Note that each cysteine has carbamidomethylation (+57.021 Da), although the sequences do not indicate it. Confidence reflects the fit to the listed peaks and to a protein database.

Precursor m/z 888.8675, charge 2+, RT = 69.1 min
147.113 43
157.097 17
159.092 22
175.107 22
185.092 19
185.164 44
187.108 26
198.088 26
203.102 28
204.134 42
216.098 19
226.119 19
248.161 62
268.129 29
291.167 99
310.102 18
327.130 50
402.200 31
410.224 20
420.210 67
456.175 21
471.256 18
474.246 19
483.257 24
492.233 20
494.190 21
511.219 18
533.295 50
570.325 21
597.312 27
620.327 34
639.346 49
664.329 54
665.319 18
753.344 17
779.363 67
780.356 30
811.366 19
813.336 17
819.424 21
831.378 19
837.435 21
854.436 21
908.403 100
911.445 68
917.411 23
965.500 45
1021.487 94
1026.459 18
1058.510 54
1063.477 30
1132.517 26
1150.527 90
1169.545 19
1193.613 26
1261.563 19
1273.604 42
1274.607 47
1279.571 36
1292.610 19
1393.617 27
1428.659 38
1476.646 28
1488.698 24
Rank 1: TTT[Phospho]NEELEDMLESGK (80%); or TT[Phospho]TNEELEDMLESGK (15%)
Protein match: Syntaxin-1B (Stx1b, P61264) | Organism: Mus musculus | Neutral mass: 1775.720 Da
Annotation for the first candidate: y1 at 147.113, a2 at 175.107, b2-H2O at 185.092, y2-NH3 at 187.108, b2 at 203.102, y2 at 204.134, y3 at 291.167, y4-H2O at 402.200, y4 at 420.210, y5 at 533.295, y6 at 664.329, y7 at 779.363, y8 at 908.403, y9 at 1021.487, y10-H2O at 1132.517, y10 at 1150.527, y11-H2O at 1261.563, y11 at 1279.571, y12 at 1393.617, y13-H3PO4 at 1476.646

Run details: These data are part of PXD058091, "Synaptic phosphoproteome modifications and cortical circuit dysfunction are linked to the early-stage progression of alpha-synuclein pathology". This one is from Mus musculus. Recorded for this sample: strain: C57; material: sensorimotor cortex homogenate; treatment: alpha-synuclein preformed fibrils; time: 3 months post-injection; extract: phosphopeptide enrichment (PolyMAC). Protein digestion was performed with trypsin. Acquired on Orbitrap Fusion Lumos with HCD.